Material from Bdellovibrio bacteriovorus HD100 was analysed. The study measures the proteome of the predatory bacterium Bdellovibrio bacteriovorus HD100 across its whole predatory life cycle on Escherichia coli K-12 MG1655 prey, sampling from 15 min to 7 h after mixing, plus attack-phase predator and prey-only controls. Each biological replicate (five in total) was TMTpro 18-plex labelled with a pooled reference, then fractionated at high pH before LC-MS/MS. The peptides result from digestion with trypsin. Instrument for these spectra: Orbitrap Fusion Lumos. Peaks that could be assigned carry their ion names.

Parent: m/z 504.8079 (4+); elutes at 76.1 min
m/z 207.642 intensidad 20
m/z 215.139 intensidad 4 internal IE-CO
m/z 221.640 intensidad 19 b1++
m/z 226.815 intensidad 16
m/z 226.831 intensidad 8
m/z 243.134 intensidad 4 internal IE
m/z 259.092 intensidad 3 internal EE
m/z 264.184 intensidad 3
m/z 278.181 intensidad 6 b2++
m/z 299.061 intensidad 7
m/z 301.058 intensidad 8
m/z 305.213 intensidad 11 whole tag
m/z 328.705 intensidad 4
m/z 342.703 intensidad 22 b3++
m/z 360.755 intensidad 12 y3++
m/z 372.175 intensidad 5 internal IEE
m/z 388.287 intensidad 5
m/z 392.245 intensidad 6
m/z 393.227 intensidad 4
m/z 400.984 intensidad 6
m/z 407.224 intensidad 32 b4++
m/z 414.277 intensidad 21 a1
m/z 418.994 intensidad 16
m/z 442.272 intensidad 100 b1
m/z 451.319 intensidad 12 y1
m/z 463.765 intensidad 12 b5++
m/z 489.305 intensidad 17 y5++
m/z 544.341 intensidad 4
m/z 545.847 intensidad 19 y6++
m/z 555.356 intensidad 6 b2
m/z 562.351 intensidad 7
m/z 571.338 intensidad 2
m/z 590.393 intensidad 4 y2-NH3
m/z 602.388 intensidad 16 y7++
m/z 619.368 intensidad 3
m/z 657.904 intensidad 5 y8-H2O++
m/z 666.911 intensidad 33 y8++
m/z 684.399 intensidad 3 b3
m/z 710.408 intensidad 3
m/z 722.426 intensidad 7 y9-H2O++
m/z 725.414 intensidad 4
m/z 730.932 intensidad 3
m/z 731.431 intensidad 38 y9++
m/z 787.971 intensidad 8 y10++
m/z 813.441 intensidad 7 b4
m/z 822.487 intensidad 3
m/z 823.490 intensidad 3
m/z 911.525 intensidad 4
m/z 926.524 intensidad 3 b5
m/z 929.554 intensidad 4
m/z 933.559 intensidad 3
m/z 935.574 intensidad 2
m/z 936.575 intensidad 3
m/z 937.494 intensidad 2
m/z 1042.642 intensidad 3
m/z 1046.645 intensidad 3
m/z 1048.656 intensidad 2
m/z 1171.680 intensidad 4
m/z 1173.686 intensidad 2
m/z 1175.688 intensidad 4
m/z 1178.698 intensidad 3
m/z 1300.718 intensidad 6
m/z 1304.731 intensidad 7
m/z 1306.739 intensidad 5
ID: (+304.21)-HIEELIQELRK(+304.21)
ID confidence: 99%
PTMs: a TMTpro tag on the N-terminus and a TMTpro tag on K11
Calculated mass: 2015.2025 Da
Error: +0.0 ppm
Intensity explained: 69%
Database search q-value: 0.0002
Protein's organism: Bdellovibrio bacteriovorus
Order taken from the database: Q7-E8, L9-R10